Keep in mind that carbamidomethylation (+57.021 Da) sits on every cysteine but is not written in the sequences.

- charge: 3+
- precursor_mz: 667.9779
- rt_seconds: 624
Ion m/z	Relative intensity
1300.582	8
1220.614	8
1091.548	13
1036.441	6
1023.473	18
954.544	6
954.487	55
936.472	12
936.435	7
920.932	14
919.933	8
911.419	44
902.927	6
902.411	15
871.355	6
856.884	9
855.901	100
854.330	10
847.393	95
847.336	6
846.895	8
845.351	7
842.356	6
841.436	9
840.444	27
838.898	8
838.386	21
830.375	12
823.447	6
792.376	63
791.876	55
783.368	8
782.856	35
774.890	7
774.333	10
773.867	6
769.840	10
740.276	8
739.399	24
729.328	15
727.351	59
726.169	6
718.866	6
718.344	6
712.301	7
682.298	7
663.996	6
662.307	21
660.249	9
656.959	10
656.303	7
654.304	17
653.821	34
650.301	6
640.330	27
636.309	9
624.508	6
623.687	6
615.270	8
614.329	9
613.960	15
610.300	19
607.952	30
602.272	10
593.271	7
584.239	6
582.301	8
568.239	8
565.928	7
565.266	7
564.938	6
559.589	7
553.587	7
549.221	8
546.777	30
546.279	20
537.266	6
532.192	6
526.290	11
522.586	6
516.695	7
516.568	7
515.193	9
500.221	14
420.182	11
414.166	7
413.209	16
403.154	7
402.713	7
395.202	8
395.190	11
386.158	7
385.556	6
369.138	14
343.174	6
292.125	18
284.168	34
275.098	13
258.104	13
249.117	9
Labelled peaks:
ion	m/z
y15++	855.901
y15-NH3++	847.393
y14++ iso1	792.376
y13++	727.351
y14++	791.876
y8	954.487
y16-NH3++	911.419
y2	284.168
y12++	653.821
y5	640.330
y7	840.444
y6	739.399
precursor-NH3+++	662.307
y9++	546.279
y11++	610.300
b2	292.125
y3	413.209
b2-NH3	275.098
internal QE	258.104
y9	1091.548
y8-H2O	936.472
b3	420.182
y4	526.290
y14-NH3++	783.368
y15-H2O++	846.895
y3-H2O	395.202
y16++	919.933
b4	549.221
b3-NH3	403.154
b4-NH3	532.192
y9-H2O++	537.266
y13-H2O++	718.344
Interpretation: YQQEFSGAHNTVNIEHK (99%)
PTMs: none
Formula: C87H128N26O29
Precursor error: -11.1 ppm
Intensity explained: 57%
Bond coverage: 14 of 16
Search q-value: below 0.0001
Precursor neutral mass: 2000.912 Da
Stretches of unproven order: G7-A8, H16-K17

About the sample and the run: Conditions of this sample: organism: Macaca fascicularis; material: sperm. Cleavage enzyme: trypsin. Instrument | timsTOF Pro.